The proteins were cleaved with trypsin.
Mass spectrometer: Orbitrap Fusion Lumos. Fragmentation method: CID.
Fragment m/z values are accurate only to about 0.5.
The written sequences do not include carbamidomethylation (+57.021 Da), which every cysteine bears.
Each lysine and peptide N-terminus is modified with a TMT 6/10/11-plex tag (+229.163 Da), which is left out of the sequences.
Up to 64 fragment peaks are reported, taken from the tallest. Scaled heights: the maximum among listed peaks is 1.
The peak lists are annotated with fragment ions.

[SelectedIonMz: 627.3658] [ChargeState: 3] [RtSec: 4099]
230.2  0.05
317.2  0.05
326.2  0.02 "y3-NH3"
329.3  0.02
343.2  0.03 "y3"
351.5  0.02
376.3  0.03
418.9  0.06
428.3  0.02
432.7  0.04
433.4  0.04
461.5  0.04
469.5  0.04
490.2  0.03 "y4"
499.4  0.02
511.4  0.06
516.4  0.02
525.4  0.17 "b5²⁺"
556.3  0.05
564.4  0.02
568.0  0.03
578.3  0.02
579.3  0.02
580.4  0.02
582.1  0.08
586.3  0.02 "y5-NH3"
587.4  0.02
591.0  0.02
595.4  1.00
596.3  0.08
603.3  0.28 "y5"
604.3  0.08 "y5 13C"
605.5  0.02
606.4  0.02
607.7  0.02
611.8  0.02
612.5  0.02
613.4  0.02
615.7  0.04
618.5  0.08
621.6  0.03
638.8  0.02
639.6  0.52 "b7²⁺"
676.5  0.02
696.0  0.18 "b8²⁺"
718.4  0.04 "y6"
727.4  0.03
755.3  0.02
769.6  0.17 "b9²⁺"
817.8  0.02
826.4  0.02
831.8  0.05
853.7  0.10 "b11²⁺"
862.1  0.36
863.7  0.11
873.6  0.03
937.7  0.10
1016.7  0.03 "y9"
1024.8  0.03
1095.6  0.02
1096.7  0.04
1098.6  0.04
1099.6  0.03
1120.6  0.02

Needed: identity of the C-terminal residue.
Residue: arginine (R).

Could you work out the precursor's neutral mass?
1879.076 Da, obtained as 3 × (m/z − 1.00728).

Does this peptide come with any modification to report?
No.

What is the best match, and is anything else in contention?
KNYGQLDIFPAR (99%)

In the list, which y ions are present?
y3, y4, y5, y6 and y9.

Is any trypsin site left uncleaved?
1 missed, following K1.

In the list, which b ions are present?
b5, b7, b8, b9 and b11.